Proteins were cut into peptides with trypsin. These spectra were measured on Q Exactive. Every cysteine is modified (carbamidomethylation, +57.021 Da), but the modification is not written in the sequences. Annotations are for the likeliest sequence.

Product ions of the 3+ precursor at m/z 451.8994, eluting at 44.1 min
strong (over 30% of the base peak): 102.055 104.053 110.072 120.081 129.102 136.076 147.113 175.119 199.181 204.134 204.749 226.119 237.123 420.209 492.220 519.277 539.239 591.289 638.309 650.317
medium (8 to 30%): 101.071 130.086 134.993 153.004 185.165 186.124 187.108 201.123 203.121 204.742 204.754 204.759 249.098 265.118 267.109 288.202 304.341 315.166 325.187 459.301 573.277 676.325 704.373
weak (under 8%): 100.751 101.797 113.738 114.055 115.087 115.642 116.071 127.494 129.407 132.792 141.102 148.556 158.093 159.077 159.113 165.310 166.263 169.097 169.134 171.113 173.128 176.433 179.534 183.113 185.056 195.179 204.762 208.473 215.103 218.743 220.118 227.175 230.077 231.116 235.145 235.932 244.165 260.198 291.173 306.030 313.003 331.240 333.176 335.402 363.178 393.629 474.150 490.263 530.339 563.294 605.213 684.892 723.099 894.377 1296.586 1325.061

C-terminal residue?
K = lysine.

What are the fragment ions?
{"147.113": "y1", "204.134": "y2", "333.176": "y3", "420.209": "y4", "519.277": "y5", "650.317": "y6", "267.109": "b2", "492.220": "b4", "591.289": "b5", "704.373": "b6", "129.102": "y1-H2O", "130.086": "y1-NH3", "186.124": "y2-H2O", "187.108": "y2-NH3", "315.166": "y3-H2O", "249.098": "b2-H2O", "573.277": "b5-H2O", "102.055": "a1", "563.294": "a5", "325.187": "internal-PQV", "363.178": "internal-HPQ", "101.071": "immonium Q", "104.053": "immonium M", "110.072": "immonium H"}

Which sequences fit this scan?
EHPQVLMVSEGK
Confidence in the match: 99%

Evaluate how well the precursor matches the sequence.
+0.4 ppm, based on a calculated m/z of 451.8992.

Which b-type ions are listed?
b2, b4, b5 and b6.

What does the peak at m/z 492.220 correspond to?
At m/z 492.220 the ion is b4, which denotes the first 4 residues (EHPQ), charge 1+.